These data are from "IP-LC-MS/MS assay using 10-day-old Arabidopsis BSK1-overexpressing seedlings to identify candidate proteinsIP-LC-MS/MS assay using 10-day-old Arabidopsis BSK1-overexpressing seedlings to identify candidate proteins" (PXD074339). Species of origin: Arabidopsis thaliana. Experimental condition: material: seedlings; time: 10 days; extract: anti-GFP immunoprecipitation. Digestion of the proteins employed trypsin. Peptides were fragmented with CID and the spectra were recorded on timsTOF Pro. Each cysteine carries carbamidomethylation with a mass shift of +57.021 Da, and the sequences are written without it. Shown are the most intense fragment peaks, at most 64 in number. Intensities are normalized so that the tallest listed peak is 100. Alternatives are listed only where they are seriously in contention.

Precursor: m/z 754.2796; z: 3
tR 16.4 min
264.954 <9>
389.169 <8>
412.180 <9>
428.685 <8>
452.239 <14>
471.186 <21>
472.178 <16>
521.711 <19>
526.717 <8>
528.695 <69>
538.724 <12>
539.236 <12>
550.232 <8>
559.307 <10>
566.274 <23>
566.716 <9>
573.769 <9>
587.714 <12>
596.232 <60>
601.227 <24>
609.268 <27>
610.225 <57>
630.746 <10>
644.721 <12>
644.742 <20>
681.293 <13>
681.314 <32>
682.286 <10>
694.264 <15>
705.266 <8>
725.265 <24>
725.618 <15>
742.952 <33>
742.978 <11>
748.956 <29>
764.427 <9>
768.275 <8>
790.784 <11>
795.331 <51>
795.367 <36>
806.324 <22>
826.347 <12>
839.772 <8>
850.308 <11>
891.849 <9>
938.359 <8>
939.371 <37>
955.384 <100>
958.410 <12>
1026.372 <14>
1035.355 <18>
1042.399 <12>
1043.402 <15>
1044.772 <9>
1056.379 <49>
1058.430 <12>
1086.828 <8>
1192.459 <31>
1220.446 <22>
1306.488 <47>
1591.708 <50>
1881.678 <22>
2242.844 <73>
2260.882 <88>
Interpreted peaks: 389.17 -> y(6)-H2O²⁺ | 471.19 -> b(8)²⁺ | 521.71 -> y(8)²⁺ | 528.70 -> b(9)²⁺ | 566.27 -> y(4) | 601.23 -> b(10)-H2O²⁺ | 609.27 -> b(5) | 610.23 -> b(10)²⁺ | 644.72 -> b(11)-H2O²⁺ | 681.29 -> y(5) | 790.78 -> b(13)²⁺ | 795.33 -> y(6) | 839.77 -> b(14)-NH3²⁺ | 938.36 -> y(7)-NH3 | 955.38 -> y(7) | 1035.36 -> b(17)-NH3²⁺ | 1042.40 -> y(8) | 1043.40 -> y(8)+i | 1056.38 -> b(9) | 1306.49 -> b(11)
Top hit: SSRYDGCDDYSCNDNNYR (very likely, 90%)
Modifications: only the fixed ones; Formula: C88H125N29O38S2; Calculated monoisotopic mass: 2259.8182 Da; Error: -0.5 ppm; Matched intensity: 40%; Bonds covered: 8 of 17